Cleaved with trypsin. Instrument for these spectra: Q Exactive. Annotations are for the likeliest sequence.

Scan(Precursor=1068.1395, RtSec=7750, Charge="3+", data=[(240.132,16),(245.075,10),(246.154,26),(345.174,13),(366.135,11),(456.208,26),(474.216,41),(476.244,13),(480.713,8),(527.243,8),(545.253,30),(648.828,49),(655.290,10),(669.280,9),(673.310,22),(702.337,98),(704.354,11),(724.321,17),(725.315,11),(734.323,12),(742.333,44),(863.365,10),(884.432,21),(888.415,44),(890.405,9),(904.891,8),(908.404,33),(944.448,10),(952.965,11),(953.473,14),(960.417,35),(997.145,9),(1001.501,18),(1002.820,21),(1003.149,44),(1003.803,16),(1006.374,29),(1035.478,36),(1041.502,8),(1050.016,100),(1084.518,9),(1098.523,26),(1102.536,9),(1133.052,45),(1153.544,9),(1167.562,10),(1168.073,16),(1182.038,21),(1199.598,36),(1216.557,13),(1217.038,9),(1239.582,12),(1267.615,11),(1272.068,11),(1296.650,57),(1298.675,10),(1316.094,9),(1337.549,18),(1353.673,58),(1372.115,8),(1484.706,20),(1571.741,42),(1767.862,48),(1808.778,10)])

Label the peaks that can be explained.
246.154: y2+ | 476.244: y4+ | 702.337: y6+ | 888.415: y7+ | 1001.501: y8+ | 1102.536: y9+ | 1199.598: y10+ | 1296.650: y11+ | 648.828: y11++ | 1353.673: y12+ | 1484.706: y13+ | 1571.741: y14+ | 1767.862: y16+ | 884.432: y16++ | 952.965: y17++ | 1050.016: y19++ | 1182.038: y21++ | 345.174: b3+ | 474.216: b4+ | 545.253: b5+ | 673.310: b6+ | 944.448: y17-NH3++ | 1041.502: y19-NH3++ | 1084.518: y20-H3PO4++ | 1133.052: y21-H3PO4++ | 1216.557: y22-H3PO4++ | 1316.094: y24-H3PO4++ | 456.208: b4-H2O+ | 527.243: b5-H2O+ | 742.333: b7-H3PO4+ | 1006.374: b9-H3PO4+ | 1337.549: b12-H3PO4+ | 669.280: b12-H3PO4++ | 1035.478: precursor-H3PO4+++ | 953.473: y17++ iso1

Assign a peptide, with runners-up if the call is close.
- SEKEAQS[+79.9663]PS[+79.9663]PPHPVSMGPPTLWPETEAR, high